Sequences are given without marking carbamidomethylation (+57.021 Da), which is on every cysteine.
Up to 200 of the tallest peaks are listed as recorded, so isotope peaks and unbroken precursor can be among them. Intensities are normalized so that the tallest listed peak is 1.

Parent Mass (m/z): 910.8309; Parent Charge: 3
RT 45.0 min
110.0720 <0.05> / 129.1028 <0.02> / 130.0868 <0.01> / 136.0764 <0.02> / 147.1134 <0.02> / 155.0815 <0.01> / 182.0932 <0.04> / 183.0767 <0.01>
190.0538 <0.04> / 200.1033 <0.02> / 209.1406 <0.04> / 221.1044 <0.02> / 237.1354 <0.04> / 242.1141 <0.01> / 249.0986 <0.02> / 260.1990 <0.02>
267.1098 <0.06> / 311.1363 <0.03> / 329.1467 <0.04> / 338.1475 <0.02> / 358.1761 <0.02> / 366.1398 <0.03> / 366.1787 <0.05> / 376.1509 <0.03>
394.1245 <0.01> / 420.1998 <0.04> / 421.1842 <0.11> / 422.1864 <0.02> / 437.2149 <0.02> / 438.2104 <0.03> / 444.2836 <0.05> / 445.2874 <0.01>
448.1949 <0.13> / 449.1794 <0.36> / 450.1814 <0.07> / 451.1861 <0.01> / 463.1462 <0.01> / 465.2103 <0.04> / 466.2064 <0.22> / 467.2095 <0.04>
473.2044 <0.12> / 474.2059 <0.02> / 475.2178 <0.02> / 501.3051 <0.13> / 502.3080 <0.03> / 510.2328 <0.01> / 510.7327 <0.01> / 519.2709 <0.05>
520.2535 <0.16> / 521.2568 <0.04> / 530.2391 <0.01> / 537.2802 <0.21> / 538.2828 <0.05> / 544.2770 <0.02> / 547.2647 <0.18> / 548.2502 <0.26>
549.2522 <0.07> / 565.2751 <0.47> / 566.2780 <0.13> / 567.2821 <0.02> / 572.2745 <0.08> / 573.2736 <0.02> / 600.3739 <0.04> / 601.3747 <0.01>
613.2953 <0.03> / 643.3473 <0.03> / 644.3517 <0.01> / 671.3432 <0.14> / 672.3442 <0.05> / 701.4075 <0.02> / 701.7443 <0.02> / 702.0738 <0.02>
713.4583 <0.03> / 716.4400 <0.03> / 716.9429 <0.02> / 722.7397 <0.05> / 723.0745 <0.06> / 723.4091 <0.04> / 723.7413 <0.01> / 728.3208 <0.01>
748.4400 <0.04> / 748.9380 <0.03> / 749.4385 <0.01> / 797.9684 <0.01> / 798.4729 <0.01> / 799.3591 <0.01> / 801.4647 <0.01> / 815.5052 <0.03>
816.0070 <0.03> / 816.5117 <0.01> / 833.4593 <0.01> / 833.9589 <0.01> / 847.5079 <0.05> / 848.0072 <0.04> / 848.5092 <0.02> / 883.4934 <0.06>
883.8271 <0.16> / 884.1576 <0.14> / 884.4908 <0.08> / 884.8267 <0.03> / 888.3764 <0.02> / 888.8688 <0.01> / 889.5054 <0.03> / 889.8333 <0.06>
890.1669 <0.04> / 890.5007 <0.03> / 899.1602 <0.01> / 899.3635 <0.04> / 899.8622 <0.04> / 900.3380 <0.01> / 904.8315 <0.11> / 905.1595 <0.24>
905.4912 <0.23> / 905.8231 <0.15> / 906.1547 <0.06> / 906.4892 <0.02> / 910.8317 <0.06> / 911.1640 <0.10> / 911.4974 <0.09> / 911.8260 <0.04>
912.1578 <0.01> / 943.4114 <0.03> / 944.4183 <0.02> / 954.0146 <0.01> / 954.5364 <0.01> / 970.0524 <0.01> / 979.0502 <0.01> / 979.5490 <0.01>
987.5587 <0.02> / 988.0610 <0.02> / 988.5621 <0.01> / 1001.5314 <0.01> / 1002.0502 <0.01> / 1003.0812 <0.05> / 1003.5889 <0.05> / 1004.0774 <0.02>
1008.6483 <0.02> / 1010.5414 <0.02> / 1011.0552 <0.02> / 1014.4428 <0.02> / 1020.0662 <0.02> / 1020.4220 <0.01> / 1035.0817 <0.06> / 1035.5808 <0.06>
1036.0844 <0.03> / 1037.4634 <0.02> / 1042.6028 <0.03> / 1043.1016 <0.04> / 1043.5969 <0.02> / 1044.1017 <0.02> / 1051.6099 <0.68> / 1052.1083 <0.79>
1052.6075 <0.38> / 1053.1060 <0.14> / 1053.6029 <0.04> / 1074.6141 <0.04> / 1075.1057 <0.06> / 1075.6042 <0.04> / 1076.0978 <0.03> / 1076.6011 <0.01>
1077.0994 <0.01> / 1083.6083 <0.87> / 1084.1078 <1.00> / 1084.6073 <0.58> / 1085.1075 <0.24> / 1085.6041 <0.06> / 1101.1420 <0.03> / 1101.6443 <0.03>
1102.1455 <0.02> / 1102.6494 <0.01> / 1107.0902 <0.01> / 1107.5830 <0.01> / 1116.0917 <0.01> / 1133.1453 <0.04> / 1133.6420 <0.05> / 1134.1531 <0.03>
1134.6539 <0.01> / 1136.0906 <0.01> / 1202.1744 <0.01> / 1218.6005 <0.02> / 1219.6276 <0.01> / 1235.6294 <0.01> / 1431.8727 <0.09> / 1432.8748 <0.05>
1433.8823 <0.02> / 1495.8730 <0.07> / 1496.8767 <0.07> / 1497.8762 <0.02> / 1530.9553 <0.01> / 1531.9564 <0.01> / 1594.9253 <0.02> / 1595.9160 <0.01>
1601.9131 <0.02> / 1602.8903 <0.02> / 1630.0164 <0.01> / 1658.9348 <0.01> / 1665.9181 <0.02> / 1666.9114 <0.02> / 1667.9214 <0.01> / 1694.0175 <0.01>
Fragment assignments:
* 110.0720 = imm(H)
* 129.1028 = y1-H2O+
* 130.0868 = y1-NH3+
* 136.0764 = imm(Y)
* 147.1134 = y1+
* 155.0815 = int(GP)
* 182.0932 = b2-H2O+
* 183.0767 = b2-NH3+
* 200.1033 = b2+
* 209.1406 = int(HV-CO)
* 237.1354 = int(HV)
* 242.1141 = int(GPS)
* 249.0986 = int(EH-H2O)
* 260.1990 = y2+
* 267.1098 = int(EH)
* 311.1363 = b3-H2O+
* 329.1467 = b3+
* 338.1475 = int(AEH)
* 358.1761 = int(PPY)
* 366.1787 = int(EHV)
* 376.1509 = int(PYD)
* 437.2149 = int(AEHV)
* 438.2104 = a4+
* 444.2836 = y4+
* 445.2874 = y4+ iso1
* 448.1949 = b4-H2O+
* 449.1794 = b4-NH3+
* 450.1814 = b4-NH3+ iso1
* 451.1861 = b4-NH3+ iso2
* 466.2064 = b4+
* 467.2095 = b4+ iso1
* 473.2044 = int(PPYD)
* 474.2059 = int(PPYD) iso1
* 475.2178 = int(PYDV)
* 501.3051 = y5+
* 502.3080 = y5+ iso1
* 510.2328 = b9-H2O++
* 510.7327 = b9-H2O++ iso1
* 537.2802 = a5+
* 538.2828 = a5+ iso1
* 547.2647 = b5-H2O+
* 548.2502 = b5-NH3+
* 549.2522 = b5-NH3+ iso1
* 565.2751 = b5+
* 566.2780 = b5+ iso1
* 567.2821 = b5+ iso2
* 572.2745 = int(PPYDV)
* 573.2736 = int(PPYDV) iso1
* 600.3739 = y6+
* 601.3747 = y6+ iso1
* 671.3432 = int(PPYDVV)
* 672.3442 = int(PPYDVV) iso1
* 713.4583 = y7+
* 716.4400 = y14-CH4SO++
* 716.9429 = y14-CH4SO++ iso1
* 748.4400 = y14++
* 748.9380 = y14++ iso1
* 749.4385 = y14++ iso2
* 797.9684 = y15++
* 798.4729 = y15++ iso1
* 815.5052 = y16-CH4SO++
* 816.0070 = y16-CH4SO++ iso1
* 816.5117 = y16-CH4SO++ iso2
* 847.5079 = y16++
* 848.0072 = y16++ iso1
* 848.5092 = y16++ iso2
* 904.8315 = parent-H2O+++
* 905.1595 = parent-NH3+++
* 905.4912 = parent-NH3+++ iso1
* 905.8231 = parent-NH3+++ iso2
* 906.1547 = parent-NH3+++ iso3
* 910.8317 = parent+++
* 911.1640 = parent+++ iso1
* 911.4974 = parent+++ iso2
* 911.8260 = parent+++ iso3
* 1003.0812 = y19-CH4SO++
* 1003.5889 = y19-CH4SO++ iso1
* 1008.6483 = y10+
* 1035.0817 = y19++
* 1035.5808 = y19++ iso1
* 1036.0844 = y19++ iso2
* 1037.4634 = b9+
* 1051.6099 = y20-CH4SO++
* 1052.1083 = y20-CH4SO++ iso1
* 1052.6075 = y20-CH4SO++ iso2
* 1053.1060 = y20-CH4SO++ iso3
* 1083.6083 = y20++
* 1084.1078 = y20++ iso1
* 1084.6073 = y20++ iso2
* 1085.1075 = y20++ iso3
* 1101.1420 = y21-CH4SO++
* 1101.6443 = y21-CH4SO++ iso1
* 1102.1455 = y21-CH4SO++ iso2
* 1102.6494 = y21-CH4SO++ iso3
* 1133.1453 = y21++
* 1133.6420 = y21++ iso1
* 1134.1531 = y21++ iso2
* 1134.6539 = y21++ iso3
* 1431.8727 = y14-CH4SO+
* 1432.8748 = y14-CH4SO+ iso1
* 1433.8823 = y14-CH4SO+ iso2
* 1495.8730 = y14+
* 1496.8767 = y14+ iso1
* 1497.8762 = y14+ iso2
* 1630.0164 = y16-CH4SO+
* 1694.0175 = y16+
Suggested sequence: QAEHVPPYDVVPSM[Oxidation]RPVVLVGPSLK
P(correct): 99%
Mods: oxidation on M14
Molecular formula: C124H200N32O35S
Calculated monoisotopic mass: 2729.4575 Da
Mass error: +4.9 ppm
Cleavages seen: 15 of 24
Organism: Homo sapiens
Precursor neutral mass: 2729.471 Da

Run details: The biological material was derived from Homo sapiens. Enzyme used for proteolysis: trypsin. Fragmentation was carried out by HCD.